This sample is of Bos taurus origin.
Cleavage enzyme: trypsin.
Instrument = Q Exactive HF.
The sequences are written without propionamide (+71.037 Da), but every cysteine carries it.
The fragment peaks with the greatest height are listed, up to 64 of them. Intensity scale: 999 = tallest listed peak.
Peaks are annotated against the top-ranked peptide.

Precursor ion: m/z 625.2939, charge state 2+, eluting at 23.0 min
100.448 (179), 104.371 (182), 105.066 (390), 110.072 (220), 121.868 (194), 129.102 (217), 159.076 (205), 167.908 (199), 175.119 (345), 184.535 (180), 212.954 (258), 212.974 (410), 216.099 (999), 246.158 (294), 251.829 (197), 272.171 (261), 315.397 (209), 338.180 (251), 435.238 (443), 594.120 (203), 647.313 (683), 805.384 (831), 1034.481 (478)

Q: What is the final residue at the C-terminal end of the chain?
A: Arginine, symbol R.

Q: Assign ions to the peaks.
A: y1 175.119 | y2 272.171 | y3 435.238 | y5 647.313 | y7 805.384 | y9 1034.481 | b2 216.099 | int(GT) 159.076

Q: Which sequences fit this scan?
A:
  SQTQGTPDYPR: 0.99

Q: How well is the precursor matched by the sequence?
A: m/z calculated: 625.2940. Resulting error: -0.2 ppm.

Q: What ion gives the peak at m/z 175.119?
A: m/z 175.119 represents y1, namely the last residue (R), charge 1+.

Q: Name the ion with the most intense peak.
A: mz=216.099; ion=b2; description=the first 2 residues (SQ), charge 1+